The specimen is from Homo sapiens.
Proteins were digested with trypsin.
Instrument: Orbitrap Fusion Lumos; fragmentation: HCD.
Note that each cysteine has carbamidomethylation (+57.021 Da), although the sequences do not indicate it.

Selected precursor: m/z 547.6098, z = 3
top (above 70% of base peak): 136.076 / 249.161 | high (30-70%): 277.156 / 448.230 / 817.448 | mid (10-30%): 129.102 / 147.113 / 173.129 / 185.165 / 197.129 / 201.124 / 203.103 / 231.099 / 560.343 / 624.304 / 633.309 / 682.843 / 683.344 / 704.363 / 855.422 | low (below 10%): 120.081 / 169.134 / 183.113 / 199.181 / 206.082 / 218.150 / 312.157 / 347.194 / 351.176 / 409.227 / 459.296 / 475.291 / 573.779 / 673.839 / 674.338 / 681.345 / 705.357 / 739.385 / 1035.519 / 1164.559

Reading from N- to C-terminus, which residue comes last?
Lysine (K)

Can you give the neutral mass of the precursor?
1639.808 Da, calculated as (m/z − 1.00728) × 3.

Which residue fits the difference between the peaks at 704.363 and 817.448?
Taking the difference yields 113.085, in agreement with leucine or isoleucine (L/I), residue mass 113.084.

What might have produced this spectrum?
{"YLVTEW(diox)LNDKAEK": 0.90}

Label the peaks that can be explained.
  129.102 y1-18
  136.076 Imm-Y
  147.113 y1
  173.129 int(VT-28)
  183.113 int(VT-18)
  201.124 int(VT)
  203.103 int(TE-28)
  231.099 int(TE)
  249.161 a2
  277.156 b2
  347.194 y3
  409.227 y7^2+
  475.291 y4
  573.779 y9-18^2+
  624.304 y10-18^2+
  633.309 y10^2+
  673.839 y11-18^2+
  674.338 b11-18^2+
  682.843 y11^2+
  683.344 b11^2+
  704.363 y6
  739.385 y12^2+
  817.448 y7
  1035.519 y8
  1164.559 y9

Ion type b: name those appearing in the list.
b2 and b11.